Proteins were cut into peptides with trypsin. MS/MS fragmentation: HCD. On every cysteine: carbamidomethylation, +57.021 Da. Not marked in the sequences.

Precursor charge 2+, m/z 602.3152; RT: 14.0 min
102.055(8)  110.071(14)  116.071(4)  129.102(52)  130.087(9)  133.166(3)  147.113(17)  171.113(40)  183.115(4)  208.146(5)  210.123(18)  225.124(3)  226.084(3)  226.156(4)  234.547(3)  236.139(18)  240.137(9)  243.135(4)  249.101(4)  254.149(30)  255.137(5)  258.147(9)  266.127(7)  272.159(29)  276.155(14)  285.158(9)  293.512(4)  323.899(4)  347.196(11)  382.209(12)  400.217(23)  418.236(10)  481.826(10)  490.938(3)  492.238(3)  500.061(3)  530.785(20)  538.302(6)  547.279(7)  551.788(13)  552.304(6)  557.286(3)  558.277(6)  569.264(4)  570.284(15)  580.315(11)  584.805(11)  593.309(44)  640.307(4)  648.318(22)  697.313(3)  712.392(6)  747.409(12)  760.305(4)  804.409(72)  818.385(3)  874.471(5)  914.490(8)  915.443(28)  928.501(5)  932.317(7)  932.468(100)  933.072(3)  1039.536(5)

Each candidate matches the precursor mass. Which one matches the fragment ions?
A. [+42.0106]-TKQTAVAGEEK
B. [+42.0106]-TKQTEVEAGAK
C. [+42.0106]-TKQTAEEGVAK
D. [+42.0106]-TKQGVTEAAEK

(D)

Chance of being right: 0.99
Annotation: immonium E 102.055; a1 116.071; y1-18 129.102; y1-17 130.087; y1 147.113; b2-18 254.149; b2-17 255.137; y2-18 258.147; b2 272.159; y2 276.155; internal QGV 285.158; y3 347.196; b3-18 382.209; b3 400.217; y4 418.236; y10^2 530.785; b5-18 538.302; y5 547.279; precursor-18^2 593.309; y6 648.318; y8 804.409; y9-17 915.443; y9 932.468